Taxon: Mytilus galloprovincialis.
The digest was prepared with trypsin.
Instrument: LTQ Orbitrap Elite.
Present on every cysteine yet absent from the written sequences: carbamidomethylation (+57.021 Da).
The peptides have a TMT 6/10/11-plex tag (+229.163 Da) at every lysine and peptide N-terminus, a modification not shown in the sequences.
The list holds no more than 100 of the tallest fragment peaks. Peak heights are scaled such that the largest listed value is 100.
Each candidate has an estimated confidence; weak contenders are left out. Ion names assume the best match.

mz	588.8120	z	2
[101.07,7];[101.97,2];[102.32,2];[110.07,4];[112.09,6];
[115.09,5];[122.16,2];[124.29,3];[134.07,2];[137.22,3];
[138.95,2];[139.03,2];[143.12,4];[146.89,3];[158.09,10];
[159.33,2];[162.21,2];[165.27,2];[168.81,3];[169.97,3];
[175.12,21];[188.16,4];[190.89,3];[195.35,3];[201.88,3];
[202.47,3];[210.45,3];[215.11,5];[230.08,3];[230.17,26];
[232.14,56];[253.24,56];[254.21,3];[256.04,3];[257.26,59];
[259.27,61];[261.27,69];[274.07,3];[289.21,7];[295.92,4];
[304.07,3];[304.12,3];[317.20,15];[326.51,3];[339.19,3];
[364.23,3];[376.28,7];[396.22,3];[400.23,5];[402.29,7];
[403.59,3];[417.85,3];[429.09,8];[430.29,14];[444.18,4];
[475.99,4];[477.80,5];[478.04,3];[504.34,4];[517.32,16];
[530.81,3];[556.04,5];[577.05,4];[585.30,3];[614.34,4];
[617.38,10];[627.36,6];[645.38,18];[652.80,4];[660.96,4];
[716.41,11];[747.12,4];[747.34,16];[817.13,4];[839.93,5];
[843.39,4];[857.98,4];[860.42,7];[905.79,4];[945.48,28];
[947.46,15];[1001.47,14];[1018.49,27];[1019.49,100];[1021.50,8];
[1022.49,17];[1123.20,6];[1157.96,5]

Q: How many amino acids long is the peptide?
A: Number of residues: 9.

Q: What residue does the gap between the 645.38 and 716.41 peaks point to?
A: That is a gap of 71.03, so it matches alanine (A) (residue mass 71.04).

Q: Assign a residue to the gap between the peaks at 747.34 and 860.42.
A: The two peaks differ by 113.08; this matches leucine or isoleucine (L/I), residue mass 113.08.

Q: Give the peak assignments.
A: [(101.07, "imm. Q"), (112.09, "imm. R-NH3"), (158.09, "y1-NH3+"), (175.12, "y1+"), (215.11, "y2-NH3+"), (230.17, "intact tag"), (232.14, "y2+"), (289.21, "a1+"), (317.20, "b1+"), (402.29, "a2+"), (430.29, "b2+"), (444.18, "y4-NH3+"), (517.32, "b3+"), (617.38, "a4+"), (627.36, "b4-H2O+"), (645.38, "b4+"), (716.41, "b5+"), (747.34, "y7+"), (843.39, "y8-NH3+"), (860.42, "y8+"), (945.48, "b7+")]

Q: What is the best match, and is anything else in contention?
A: SLSQANDGR (prob. 0.99)

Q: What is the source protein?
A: Myosin III (MGAL_10B073087, A0A8B6BZR5), residues 90 to 98.